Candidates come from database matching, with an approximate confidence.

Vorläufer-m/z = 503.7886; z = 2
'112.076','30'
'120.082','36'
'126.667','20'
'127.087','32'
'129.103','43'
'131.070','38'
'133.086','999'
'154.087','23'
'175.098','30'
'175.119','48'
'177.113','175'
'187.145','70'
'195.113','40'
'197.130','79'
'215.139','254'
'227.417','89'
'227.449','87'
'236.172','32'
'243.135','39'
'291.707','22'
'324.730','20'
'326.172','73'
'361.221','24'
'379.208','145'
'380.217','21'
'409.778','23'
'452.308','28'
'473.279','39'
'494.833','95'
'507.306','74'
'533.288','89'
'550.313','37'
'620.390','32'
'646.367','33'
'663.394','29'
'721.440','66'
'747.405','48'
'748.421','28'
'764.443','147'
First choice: EITLK[Carbamyl]GFR, probability 0.90
Mods: carbamylation on K5; Chemical formula: C45H75N13O13; Monoisotopic mass: 1005.5607 Da; Matched intensity: 29%; Bonds covered: 5 of 7; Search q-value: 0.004; Observed mass: 1005.563 Da; Order taken from the database: E1-I2, G6-F7
Interpreted peaks:
120.08,immonium F
175.12,y1
215.14,a2
243.14,b2
326.17,b3-H2O
379.21,y3
533.29,y4-NH3
550.31,y4
646.37,y5-NH3
663.39,y5
764.44,y6

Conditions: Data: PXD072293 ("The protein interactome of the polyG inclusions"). Material from Homo sapiens was analysed. The study identifies proteins associated with polyG intranuclear inclusions, relevant to neuronal intranuclear inclusion disease. HEK293T cells expressing nuclear-localized polyG–EGFP were lysed and the inclusions were purified by differential centrifugation and high-salt and sarcosyl washes, then analysed by proteomics. Sample details: strain: HEK293T; material: cells; genotype: nuclear polyG-EGFP overexpression; treatment: transfection with polyG-EGFP plasmid; time: 48 hours post transfection; extract: purified sarcosyl-insoluble inclusion fraction. Cleaved with trypsin. Mass spectrometer timsTOF Pro, fragmentation HCD.